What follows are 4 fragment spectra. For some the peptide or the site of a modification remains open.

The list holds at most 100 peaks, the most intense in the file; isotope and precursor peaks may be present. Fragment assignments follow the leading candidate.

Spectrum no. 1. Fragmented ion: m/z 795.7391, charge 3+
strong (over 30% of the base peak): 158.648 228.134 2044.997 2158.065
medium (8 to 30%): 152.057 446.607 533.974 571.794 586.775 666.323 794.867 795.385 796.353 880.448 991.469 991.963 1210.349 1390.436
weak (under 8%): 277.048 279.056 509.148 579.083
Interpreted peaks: 666.323 is y6 | 880.448 is y8 +TL | 2044.997 is y19 | 2158.065 is y20 +L | 228.134 is b2 +VQ
Call: VQLTFNNLKTDGSSTLASFGER
Match confidence: 60%
Neutral mass: 2384.195 Da

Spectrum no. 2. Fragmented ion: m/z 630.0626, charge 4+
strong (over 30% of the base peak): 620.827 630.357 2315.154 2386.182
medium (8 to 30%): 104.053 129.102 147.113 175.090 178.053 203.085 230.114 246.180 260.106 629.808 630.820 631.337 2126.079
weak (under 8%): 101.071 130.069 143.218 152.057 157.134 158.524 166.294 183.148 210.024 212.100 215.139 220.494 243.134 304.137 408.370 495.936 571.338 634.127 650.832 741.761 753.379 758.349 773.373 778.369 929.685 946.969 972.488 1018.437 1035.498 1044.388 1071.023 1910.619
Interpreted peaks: 147.113 is y1 +K | 246.180 is y2 +V | 571.338 is y5 +PID | 753.379 is y21³⁺ | 2315.154 is y22 +G | 2386.182 is y23 +A | 203.085 is b2 +MA | 260.106 is b3 +G | 129.102 is y1-H2O | 175.090 is a2 | 104.053 is immonium M
Call: MAGMAIDGKDKGEAENEAKPIDVK
Match confidence: 90%
Mods: none; Theoretical neutral mass: 2516.2251 Da; Protein: NADH-quinone oxidoreductase subunit I (nuoI, P0AFD8); Organism: Escherichia coli; Neutral mass: 2516.221 Da

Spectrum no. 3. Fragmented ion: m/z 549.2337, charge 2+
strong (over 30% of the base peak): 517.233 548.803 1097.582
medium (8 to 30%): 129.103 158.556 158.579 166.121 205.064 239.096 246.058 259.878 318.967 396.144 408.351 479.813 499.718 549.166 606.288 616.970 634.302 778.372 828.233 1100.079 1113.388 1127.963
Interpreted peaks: 606.288 is y5 | 778.372 is y7 +TA | 205.064 is b2 +M[Oxidation]G | 129.103 is y1-H2O | 517.233 is p-CH4SO²⁺
Call: M[Oxidation]GDTAEQMAK
Match confidence: 90%
Mods: oxidation on M1; Theoretical neutral mass: 1096.4529 Da; Protein: 3-ketoacyl-CoA thiolase (fadI, Q8XCN9); Organism: Escherichia coli; Neutral mass: 1096.453 Da

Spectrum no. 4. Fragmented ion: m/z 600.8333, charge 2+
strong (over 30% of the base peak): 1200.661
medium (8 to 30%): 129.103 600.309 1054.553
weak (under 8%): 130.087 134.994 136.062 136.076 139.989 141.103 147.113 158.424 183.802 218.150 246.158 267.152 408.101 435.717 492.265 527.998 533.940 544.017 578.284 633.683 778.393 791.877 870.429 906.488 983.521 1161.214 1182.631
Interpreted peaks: 147.113 is y1 +K | 218.150 is y2 +A | 870.429 is b8 | 435.717 is b8²⁺ | 983.521 is b9 +L | 492.265 is b9²⁺ | 1054.553 is b10 +A | 129.103 is y1-H2O | 130.087 is y1-NH3 | 1200.661 is p
Call: EGEAREVVLAK
Match confidence: 90%
Mods: none; Theoretical neutral mass: 1199.6510 Da; Protein: Inosine-5'-monophosphate dehydrogenase (guaB, P0ADG8); Organism: Escherichia coli; Neutral mass: 1199.652 Da

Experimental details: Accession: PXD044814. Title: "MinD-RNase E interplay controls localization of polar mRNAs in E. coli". The sample was sourced from Escherichia coli. The study asks which proteins localize E. coli mRNAs to the cell poles. Polar transcripts tagged with MS2 binding sites, or an untagged binding-site control, were expressed in a minicell-producing strain. Proteins bound to MS2-GFP were pulled down from purified minicells with anti-GFP and identified by LC-MS/MS. The digestion used trypsin. Measurements were performed with Q Exactive Plus as the instrument. Processing: isotope clusters collapsed and converted to charge 1; other peaks left as measured.